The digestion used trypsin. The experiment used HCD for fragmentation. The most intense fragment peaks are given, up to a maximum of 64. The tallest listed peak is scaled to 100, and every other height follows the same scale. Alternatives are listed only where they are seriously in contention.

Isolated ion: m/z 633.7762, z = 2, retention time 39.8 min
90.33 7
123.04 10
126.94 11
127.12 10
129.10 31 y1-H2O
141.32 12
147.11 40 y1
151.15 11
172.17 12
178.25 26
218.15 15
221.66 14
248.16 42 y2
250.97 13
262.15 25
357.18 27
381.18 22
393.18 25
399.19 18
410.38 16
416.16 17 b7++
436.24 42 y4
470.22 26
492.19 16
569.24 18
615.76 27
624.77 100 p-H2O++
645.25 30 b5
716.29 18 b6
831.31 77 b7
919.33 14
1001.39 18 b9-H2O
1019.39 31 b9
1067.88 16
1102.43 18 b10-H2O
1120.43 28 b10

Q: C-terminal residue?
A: Residue: lysine (K).

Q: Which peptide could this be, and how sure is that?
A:
  ERDEDADSTTK - 99%

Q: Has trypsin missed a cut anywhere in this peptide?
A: Count: 1. Location: after R2.

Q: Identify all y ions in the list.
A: y1, y2 and y4.

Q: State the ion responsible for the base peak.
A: The ion at m/z 624.77 is p-H2O++, corresponding to the whole peptide after loss of water.

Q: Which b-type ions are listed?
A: b5, b6, b7, b9 and b10.